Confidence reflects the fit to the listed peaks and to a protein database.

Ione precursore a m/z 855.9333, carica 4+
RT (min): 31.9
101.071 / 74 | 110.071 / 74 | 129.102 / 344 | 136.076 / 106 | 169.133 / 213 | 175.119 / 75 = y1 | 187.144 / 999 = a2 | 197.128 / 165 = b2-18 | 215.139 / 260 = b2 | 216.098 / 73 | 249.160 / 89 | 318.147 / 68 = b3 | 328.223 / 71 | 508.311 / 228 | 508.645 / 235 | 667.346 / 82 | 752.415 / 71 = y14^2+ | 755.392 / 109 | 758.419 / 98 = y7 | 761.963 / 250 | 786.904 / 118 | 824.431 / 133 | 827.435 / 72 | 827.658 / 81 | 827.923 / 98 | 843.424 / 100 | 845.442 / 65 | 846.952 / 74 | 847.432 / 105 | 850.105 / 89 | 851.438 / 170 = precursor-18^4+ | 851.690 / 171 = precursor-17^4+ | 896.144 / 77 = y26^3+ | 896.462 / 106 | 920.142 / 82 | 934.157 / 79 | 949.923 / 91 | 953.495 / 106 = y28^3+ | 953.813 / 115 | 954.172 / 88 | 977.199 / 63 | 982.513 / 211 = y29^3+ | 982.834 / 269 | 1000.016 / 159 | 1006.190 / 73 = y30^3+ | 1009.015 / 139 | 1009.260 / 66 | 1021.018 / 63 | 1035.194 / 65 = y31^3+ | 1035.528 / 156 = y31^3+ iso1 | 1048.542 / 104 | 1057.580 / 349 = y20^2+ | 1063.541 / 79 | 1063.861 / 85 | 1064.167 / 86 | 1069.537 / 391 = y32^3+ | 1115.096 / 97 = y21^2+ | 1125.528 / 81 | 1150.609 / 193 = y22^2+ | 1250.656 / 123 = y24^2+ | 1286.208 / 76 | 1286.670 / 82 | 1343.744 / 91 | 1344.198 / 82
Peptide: TICSASTADASIADPSKLANC[Propionamide]ATATKVGNLIGER (speculative, 35%) / anything else (fair, 65%)
Neutral mass: 3419.704 Da

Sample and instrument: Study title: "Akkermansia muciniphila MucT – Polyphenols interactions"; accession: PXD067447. Sample origin: Akkermansia muciniphila ATCC BAA-835. Sample conditions: strain: MucT (ATCC BAA-835); material: cells; medium: basal medium; treatment: vehicle control; time: 21 h. Protein cleavage by trypsin. Instrument: Orbitrap Exploris 480, HCD.